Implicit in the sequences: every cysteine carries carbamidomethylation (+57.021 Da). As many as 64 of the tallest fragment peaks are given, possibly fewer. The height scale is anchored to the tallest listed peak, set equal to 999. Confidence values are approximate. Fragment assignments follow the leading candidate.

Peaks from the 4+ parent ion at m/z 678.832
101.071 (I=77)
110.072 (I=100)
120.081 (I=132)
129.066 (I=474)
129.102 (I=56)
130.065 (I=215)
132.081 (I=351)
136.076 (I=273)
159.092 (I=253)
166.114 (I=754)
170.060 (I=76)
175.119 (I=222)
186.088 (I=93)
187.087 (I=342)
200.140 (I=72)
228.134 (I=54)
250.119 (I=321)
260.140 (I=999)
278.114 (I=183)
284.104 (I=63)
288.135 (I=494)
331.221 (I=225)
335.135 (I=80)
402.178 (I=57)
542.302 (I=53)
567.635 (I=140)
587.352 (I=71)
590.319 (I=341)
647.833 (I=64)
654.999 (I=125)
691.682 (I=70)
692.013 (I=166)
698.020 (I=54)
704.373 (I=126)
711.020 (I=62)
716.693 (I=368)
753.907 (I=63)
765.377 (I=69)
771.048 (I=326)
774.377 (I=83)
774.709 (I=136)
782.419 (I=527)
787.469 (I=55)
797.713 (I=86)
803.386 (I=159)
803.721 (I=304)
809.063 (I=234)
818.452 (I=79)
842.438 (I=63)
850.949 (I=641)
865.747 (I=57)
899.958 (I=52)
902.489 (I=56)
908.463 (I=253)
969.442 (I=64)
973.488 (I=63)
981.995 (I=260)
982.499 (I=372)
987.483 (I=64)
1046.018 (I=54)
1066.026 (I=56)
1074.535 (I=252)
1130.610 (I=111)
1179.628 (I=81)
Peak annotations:
mz,ion
175.119,y1 +R
331.221,y2 +R
166.114,y2^2
1179.628,y9
590.319,y9^2
647.833,y10^2 +D
704.373,y11^2 +L
753.907,y12^2 +V
782.419,y13^2 +G
850.949,y14^2 +H
567.635,y14^3
908.463,y15^2 +D
981.995,y16^2 +F
654.999,y16^3
1046.018,y17^2 +Q
1074.535,y18^2 +G
716.693,y18^3
771.048,y19^3 +Y
809.063,y20^3 +N
288.135,b2 +TW
402.178,b3 +N
542.302,y4-NH3
818.452,y6-NH3
842.438,y14-NH3^2
899.958,y15-NH3^2
973.488,y16-NH3^2
1066.026,y18-NH3^2
260.140,a2
186.088,internal GQ
250.119,internal NY-CO
278.114,internal NY
335.135,internal NYG
101.071,imm Q
110.072,imm H
120.081,imm F
136.076,imm Y
159.092,imm W
982.499,y16^2 13C
Possible sequences:
- TWNYGQFDHGVLDACLYILDRR, 99%
Chemical formula: C122H178N34O35S
Calculated mass: 2711.2915 Da
Backbone bonds with an ion: 14 of 21
Protein match: Protein-glutamine gamma-glutamyltransferase K (TGM1, P22735)
Residues: 287-308
Species: Homo sapiens

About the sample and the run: Source species: Homo sapiens. Conditions of this sample: material: stimulated saliva; extract: LysC and trypsin digest; method: nano-LC C18 reversed phase, Q Exactive HF, top12 DDA HCD. Digested with trypsin. The method of fragmentation was HCD.